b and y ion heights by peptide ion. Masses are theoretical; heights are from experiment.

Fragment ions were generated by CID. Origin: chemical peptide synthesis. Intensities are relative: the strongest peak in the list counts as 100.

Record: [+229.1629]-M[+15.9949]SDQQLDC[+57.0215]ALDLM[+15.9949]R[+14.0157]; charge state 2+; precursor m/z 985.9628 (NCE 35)
336.170 1 y2
377.206 8 b1
449.254 38 y3
464.238 3 b2
512.234 1 y8++
564.281 8 y4
568.776 1 y9++
579.265 48 b3
677.365 11 y5
696.834 1 y11++
707.323 9 b4
748.402 7 y6
754.348 2 y12++
797.864 3 y13++
835.382 18 b5
908.433 100 y7
948.466 20 b6
1023.460 14 y8
1063.493 87 b7
1136.544 12 y9
1223.523 5 b8
1264.602 6 y10
1294.561 6 b9
1392.661 52 y11
1407.645 13 b10
1507.688 6 y12
1522.672 60 b11
1594.720 13 y13
1635.756 5 b12
1782.791 5 b13

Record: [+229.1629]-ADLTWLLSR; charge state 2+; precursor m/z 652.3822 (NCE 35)
244.663 4 y4++
262.151 2 y2
301.207 11 b1
375.235 4 y3
416.234 72 b2
488.319 6 y4
529.318 13 b3
630.366 49 b4
674.398 11 y5
775.446 19 y6
816.445 53 b5
888.530 100 y7
929.529 59 b6
1003.557 25 y8
1042.613 27 b7
1129.646 15 b8

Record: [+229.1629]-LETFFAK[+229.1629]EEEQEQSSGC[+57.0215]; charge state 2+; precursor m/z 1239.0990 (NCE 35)
472.297 13 b2
538.193 3 y5
573.345 10 b3
667.235 2 y6
712.913 14 b8++
720.413 17 b4
770.343 3 y11++
777.434 25 b9++
795.294 4 y7
805.862 3 y12++
841.956 17 b10++
867.481 22 b5
879.396 6 y13++
905.985 46 b11++
924.336 6 y8
938.518 22 b6
952.930 5 y14++
970.506 64 b12++
1003.454 4 y15++
1034.536 100 b13++
1053.379 8 y9
1067.975 9 y16++
1078.052 27 b14++
1121.568 18 b15++
1150.078 37 b16++
1182.422 14 y10
1295.776 19 b7
1424.819 19 b8
1539.679 13 y11
1553.862 16 b9
1610.717 13 y12
1682.904 17 b10
1757.785 10 y13
1810.963 8 b11
1904.853 4 y14
1940.005 6 b12

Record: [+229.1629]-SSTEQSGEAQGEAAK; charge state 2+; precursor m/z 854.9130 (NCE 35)
289.187 19 y3
317.202 9 b1
404.234 4 b2
430.709 10 y9++
475.251 10 y5
505.282 25 b3
603.310 29 y6
634.325 47 b4
674.347 50 y7
762.383 40 b5
803.389 8 y8
906.437 21 b7
947.443 17 y10
1035.479 100 b8
1075.501 14 y11
1106.516 51 b9
1204.544 3 y12
1234.575 16 b10
1291.596 8 b11
1392.624 3 y14
1420.639 11 b12
1491.676 25 b13
1562.713 12 b14

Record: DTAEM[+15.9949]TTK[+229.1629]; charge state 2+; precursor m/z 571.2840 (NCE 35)
217.082 2 b2
288.119 5 b3
363.207 11 y4++
376.276 100 y1
417.162 32 b4
427.728 31 y5++
463.247 70 y6++
477.323 100 y2
513.771 23 y7++
564.197 28 b5
578.371 79 y3
665.245 33 b6
725.406 89 y4
766.292 32 b7
854.449 11 y5
925.486 4 y6

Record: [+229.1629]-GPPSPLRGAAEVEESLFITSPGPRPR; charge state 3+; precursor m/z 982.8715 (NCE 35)
287.192 3 b1
340.204 9 y6++
384.244 6 b2
434.243 9 y8++
467.787 3 b7++
490.785 9 y9++
496.298 6 b8++
531.817 3 b9++
564.320 6 y10++
567.335 6 b10++
568.329 9 b4
582.347 9 y5
620.862 12 y11++
631.856 34 b11++
664.378 56 y12++
665.382 6 b5
679.400 28 y6
681.391 28 b12++
728.899 59 y13++
745.912 31 b13++
766.432 16 y7
778.466 12 b6
793.420 9 y14++
810.433 72 b14++
842.954 53 y15++
853.949 100 b15++
867.480 28 y8
907.476 12 y16++
910.491 100 b16++
934.567 28 b7
942.994 31 y17++
984.025 22 b17++
991.589 6 b8
1007.024 16 y19++
1040.568 66 b18++
1062.626 9 b9
1091.091 25 b19++
1127.632 16 y10
1133.663 12 b10
1134.607 19 b20++
1141.616 9 y21++
1190.143 9 y22++
1211.644 6 b22++
1233.659 3 y23++
1240.716 6 y11
1262.705 25 b11
1282.185 6 y24++
1327.748 12 y12
1330.711 22 y25++
1338.221 59 b24++
1361.774 6 b12
1386.748 34 b25++
1490.816 19 b13
1619.859 19 b14
1706.891 3 b15
1819.975 6 b16
1967.044 3 b17

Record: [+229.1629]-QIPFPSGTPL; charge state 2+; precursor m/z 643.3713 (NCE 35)
229.155 44 y2
330.202 1 y3
358.229 2 b1
387.224 1 y4
471.313 20 b2
568.366 3 b3
571.309 35 y6
715.434 40 b4
815.430 16 y8
899.519 4 b6
928.514 2 y9
956.540 3 b7
1057.588 100 b8

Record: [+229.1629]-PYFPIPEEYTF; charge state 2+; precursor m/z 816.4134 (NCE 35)
267.134 3 y2
430.197 2 y3
490.286 7 b2
559.240 2 y4
637.355 16 b3
734.407 37 b4
785.335 87 y6
847.492 100 b5
995.472 14 y8
1073.587 4 b7
1142.540 8 y9
1202.630 8 b8
1365.693 9 b9

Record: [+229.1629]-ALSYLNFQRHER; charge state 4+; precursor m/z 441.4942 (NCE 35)
175.119 3 y1
291.488 1 y6+++
299.164 2 y4++
301.207 4 b1
329.502 5 y7+++
363.194 7 y5++
367.197 27 y8+++
414.291 16 b2
421.551 21 y9+++
436.728 7 y6++
450.562 4 y10+++
487.272 1 b10+++
493.749 100 y7++
501.323 31 b3
530.286 2 b11+++
550.291 93 y8++
597.322 1 y4
631.823 12 y9++
664.387 40 b4
675.339 4 y10++
777.471 3 b5

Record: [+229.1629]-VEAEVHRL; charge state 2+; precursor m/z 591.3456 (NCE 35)
288.203 6 y2
329.239 29 b1
362.709 1 y6++
425.262 9 y3
427.230 1 y7++
447.748 29 b6++
458.281 41 b2
524.330 76 y4
525.798 100 b7++
529.318 13 b3
653.373 9 y5
658.361 95 b4
724.410 41 y6
757.429 47 b5
853.453 49 y7
894.488 19 b6